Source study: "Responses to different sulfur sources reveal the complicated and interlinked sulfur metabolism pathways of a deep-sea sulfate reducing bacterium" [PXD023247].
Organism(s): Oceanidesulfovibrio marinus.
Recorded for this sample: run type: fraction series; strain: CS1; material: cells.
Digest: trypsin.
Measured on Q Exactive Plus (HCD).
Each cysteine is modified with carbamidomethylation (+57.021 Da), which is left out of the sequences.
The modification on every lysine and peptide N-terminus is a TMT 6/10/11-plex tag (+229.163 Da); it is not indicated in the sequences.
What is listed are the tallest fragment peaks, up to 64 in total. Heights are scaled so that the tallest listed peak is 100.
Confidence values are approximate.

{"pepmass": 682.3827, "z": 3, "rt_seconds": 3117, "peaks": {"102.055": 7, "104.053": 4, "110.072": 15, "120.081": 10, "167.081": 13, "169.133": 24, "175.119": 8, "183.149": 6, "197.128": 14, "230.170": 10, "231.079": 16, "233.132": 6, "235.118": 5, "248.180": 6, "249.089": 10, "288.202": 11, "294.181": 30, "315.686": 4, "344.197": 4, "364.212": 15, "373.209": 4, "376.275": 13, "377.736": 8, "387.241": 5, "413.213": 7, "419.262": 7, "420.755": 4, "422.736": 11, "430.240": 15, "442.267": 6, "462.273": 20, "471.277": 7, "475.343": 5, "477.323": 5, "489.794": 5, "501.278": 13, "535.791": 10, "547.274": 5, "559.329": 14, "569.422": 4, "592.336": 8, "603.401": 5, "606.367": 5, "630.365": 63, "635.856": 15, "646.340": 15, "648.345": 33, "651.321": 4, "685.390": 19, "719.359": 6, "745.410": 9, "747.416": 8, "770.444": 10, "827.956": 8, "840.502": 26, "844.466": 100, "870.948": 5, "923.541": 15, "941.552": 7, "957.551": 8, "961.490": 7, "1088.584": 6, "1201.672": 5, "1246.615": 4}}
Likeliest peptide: VTEAPLTM[Oxidation]LPVFAPSAR [0.99]
Formula: C90[13C]4H154N21[15N]O26S
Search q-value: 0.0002
Matched peaks: 102.055 [immonium E], 104.053 [immonium M], 120.081 [immonium F], 169.133 [int PV-CO], 175.119 [y1], 197.128 [int PV], 230.170 [tag ion], 231.079 [int TM[Oxidation]-H2O], 249.089 [int TM[Oxidation]], 344.197 [int PVF], 413.213 [y4-NH3], 422.736 [y8²⁺], 430.240 [y4], 501.278 [y5], 559.329 [b3], 630.365 [b4], 648.345 [y6], 747.416 [y7], 840.502 [b6], 844.466 [y8], 923.541 [b7-H2O], 941.552 [b7], 957.551 [y9], 1088.584 [b8], 1201.672 [b9]